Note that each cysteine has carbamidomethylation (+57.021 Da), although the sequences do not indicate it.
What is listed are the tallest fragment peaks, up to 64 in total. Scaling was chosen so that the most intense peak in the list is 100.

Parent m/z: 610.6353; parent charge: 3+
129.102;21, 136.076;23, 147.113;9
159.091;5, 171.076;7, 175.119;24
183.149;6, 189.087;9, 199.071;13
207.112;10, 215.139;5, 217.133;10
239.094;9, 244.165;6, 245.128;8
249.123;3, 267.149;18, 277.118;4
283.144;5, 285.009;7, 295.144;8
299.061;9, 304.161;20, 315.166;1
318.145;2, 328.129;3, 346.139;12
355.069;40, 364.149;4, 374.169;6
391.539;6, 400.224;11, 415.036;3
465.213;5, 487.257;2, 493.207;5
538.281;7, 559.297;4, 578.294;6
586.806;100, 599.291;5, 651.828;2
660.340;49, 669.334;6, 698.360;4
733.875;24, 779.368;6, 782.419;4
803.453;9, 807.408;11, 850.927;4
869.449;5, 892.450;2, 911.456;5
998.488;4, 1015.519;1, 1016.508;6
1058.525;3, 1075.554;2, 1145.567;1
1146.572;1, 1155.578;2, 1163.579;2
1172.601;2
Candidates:
1) ESFFFPFELPREER [99%]
Modifications: none
Formula: C87H120N20O24
Calculated mass: 1828.8784 Da
Explained intensity: 62%
Observed mass: 1828.884 Da
Peak identities: 175.119 y1, 304.161 y2, 400.224 y6²⁺, 1075.554 y8, 538.281 y8²⁺, 1172.601 y9, 586.806 y9²⁺, 660.340 y10²⁺, 733.875 y11²⁺, 807.408 y12²⁺, 850.927 y13²⁺, 364.149 b3, 669.334 y5-NH3, 782.419 y6-NH3, 911.456 y7-NH3, 1058.525 y8-NH3, 1155.578 y9-NH3, 578.294 y9-NH3²⁺, 651.828 y10-NH3²⁺, 199.071 b2-H2O, 346.139 b3-H2O, 493.207 b4-H2O, 189.087 a2, 217.133 internal FP-CO, 245.128 internal FP, 249.123 internal FE-CO, 267.149 internal FF-CO, 277.118 internal FE, 295.144 internal FF, 374.169 internal PFE, 487.257 internal PFEL

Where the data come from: The digestion used trypsin. Instrument used: Q Exactive HF.